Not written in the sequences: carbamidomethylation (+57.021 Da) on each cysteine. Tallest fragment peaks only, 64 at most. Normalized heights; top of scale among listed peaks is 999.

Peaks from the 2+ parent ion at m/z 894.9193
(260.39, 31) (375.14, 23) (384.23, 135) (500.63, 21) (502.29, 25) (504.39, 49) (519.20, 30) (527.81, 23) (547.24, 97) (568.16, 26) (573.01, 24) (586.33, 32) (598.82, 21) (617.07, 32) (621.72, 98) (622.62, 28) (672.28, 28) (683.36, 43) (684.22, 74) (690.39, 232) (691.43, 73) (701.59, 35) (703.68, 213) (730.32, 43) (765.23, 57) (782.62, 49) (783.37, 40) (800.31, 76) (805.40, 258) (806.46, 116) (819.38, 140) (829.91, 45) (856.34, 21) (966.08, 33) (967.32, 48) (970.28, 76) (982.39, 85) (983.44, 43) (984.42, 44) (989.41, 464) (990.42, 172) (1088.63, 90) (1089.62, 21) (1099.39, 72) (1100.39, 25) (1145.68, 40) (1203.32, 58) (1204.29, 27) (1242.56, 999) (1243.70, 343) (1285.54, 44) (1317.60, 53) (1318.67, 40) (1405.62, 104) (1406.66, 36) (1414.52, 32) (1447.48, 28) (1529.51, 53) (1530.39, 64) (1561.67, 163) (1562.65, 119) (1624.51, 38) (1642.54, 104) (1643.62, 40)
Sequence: VQDENDVLAN(deam)WEDIK - very strong, 99%
Elemental formula: C77H117N19O30
Monoisotopic mass: 1787.8214 Da
Explained intensity: 45%
Source protein: Uncharacterized protein YabN (yabN, P37556)
Residues the ladder does not order: V1-Q2, D3-E4, L8-A9
Labelled peaks: y8+ (989.41) | y6+ (805.40) | y5+ (690.39) | y8+ 13C (990.42) | y13+ (1561.67) | y13+ 13C (1562.65) | y6+ 13C (806.46) | b14+ (1642.54) | y9+ (1088.63) | b7+ (800.31) | b6-NH3+ (684.22) | y5+ 13C (691.43) | b10+ (1099.39) | b13+ (1529.51) | y11+ (1317.60) | y4+ (504.39) | b9-NH3+ (967.32) | b11+ (1285.54) | b9+ (984.42) | b6-H2O+ (683.36) | y11+ 13C (1318.67) | b14+ 13C (1643.62) | b12+ (1414.52) | b5+ (586.33) | y5-H2O+ (672.28) | b5-H2O+ (568.16) | b10+ 13C (1100.39) | y3+ (375.14) | y9+ 13C (1089.62)

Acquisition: Sample origin: Bacillus subtilis subsp. subtilis str. 168. Experimental condition: strain: 168; material: cells; medium: LB; extract: anti-FLAG affinity pull-down, in-gel tryptic digest. Proteins were digested with trypsin. These spectra were measured on Q Exactive Plus. Fragment m/z values are accurate only to about 0.5.